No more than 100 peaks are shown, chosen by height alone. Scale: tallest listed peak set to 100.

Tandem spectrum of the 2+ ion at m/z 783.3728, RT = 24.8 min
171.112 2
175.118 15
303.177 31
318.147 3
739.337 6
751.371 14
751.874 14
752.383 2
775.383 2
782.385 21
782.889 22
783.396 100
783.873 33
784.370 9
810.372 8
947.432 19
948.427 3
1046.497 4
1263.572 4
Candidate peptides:
- GIM(+15.99)TTVHAYTGDQR (low)
- GLM(+15.99)TTVHAYTGDQR (low)
Neutral mass: 1564.731 Da
What each peak is (best match):
175.118	y1
303.177	y2
739.337	y6
810.372	y7
947.432	y8
1046.497	y9
171.112	b2
318.147	b3
1263.572	b12
751.371	p-CH4SO++
751.874	p-CH4SO++ iso1
752.383	p-CH4SO++ iso2
948.427	y8 iso1

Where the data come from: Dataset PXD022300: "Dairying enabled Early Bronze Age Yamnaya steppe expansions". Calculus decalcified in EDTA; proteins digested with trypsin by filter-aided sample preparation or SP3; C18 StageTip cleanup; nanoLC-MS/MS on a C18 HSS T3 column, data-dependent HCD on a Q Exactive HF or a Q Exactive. The sample: organism: Homo sapiens; material: dental calculus (ancient). Proteins were digested with trypsin. Source instrument: Q Exactive HF.